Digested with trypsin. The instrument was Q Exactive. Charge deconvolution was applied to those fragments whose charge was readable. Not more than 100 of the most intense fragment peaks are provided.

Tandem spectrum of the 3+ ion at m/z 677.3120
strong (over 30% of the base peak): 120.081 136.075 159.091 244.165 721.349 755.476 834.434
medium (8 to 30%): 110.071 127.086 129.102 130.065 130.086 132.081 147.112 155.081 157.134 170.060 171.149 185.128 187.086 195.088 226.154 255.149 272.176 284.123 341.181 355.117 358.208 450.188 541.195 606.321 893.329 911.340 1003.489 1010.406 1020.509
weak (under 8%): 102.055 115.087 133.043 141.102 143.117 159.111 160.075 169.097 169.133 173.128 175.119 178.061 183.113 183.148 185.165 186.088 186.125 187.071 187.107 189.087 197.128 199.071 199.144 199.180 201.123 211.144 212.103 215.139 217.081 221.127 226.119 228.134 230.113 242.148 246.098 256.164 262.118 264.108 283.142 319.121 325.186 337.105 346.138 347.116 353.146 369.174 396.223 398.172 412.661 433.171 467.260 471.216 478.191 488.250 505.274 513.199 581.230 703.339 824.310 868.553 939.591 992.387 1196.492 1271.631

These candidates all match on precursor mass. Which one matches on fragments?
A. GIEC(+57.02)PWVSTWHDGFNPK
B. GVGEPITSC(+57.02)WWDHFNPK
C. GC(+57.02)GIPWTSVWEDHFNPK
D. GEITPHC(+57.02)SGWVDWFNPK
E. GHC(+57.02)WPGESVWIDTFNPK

The answer is GHC(+57.02)WPGESVWIDTFNPK, option E. Per candidate, the matched b and y ions number 4 for A, 4 for B, 4 for C, 6 for D and 17 for E.

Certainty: 0.99
Marked peaks:
102.055 immonium E
110.071 immonium H
120.081 immonium F
127.086 int PG-CO
129.102 y1-H2O
130.086 y1-NH3
133.043 immonium C(cam)
147.112 y1
155.081 int PG
159.091 immonium W
159.111 int SV-CO
169.097 int SV-H2O
178.061 b3 2+
187.071 int GE
187.107 int SV
189.087 int ES-CO
195.088 b2
199.071 int ES-H2O
212.103 int NP
217.081 int ES
226.154 y2-H2O
244.165 y2
262.118 int FN
284.123 int PGE
319.121 int C(+57.02)W-CO
337.105 b3-H2O
341.181 y3-NH3
347.116 int C(+57.02)W
355.117 b3
358.208 y3
412.661 b7 2+
478.191 int DTFN
488.250 y4-NH3
505.274 y4
513.199 a4
541.195 b4
581.230 int HC(+57.02)WP
606.321 y5
703.339 y6-H2O
721.349 y6
824.310 b7
834.434 y7
893.329 b8-H2O
911.340 b8
992.387 b9-H2O
1003.489 y8-NH3
1010.406 b9
1020.509 y8
1196.492 b10